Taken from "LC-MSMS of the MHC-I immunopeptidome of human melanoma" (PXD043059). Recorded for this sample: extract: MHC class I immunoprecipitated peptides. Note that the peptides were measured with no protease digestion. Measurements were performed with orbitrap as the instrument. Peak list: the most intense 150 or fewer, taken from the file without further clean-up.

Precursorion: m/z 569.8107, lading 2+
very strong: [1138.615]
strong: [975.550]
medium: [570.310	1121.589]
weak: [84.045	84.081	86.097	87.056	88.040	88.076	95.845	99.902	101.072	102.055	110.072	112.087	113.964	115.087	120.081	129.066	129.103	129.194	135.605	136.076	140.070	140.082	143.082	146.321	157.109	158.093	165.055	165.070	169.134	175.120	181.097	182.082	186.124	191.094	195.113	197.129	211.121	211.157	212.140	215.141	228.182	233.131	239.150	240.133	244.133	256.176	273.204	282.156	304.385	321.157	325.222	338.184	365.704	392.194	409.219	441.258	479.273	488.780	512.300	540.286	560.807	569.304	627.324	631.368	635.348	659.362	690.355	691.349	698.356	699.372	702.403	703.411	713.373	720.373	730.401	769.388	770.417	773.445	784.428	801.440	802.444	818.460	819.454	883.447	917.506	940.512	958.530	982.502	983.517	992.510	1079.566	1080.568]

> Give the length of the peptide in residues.
The peptide has 10 residues.

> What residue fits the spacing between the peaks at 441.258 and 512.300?
A difference of 71.042 is observed; it matches alanine (A), residue mass 71.037.

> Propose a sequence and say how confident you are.
- RVNAAFAARY	99%

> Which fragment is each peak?
mz,ion
182.082,y1+
338.184,y2+
409.219,y3+
627.324,y5+
698.356,y6+
769.388,y7+
883.447,y8+
982.502,y9+
256.176,b2+
441.258,b4+
512.300,b5+
659.362,b6+
730.401,b7+
365.704,b7++
801.440,b8+
479.273,b9++
321.157,y2-NH3+
392.194,y3-NH3+
239.150,b2-NH3+
713.373,b7-NH3+
940.512,b9-NH3+
228.182,a2+
631.368,a6+
702.403,a7+
773.445,a8+
560.807,precursor-H2O++
1138.615,precursor+
87.056,imm(N)
112.087,imm(R-NH3)
120.081,imm(F)
136.076,imm(Y)
703.411,a7+ 13C
802.444,b8+ 13C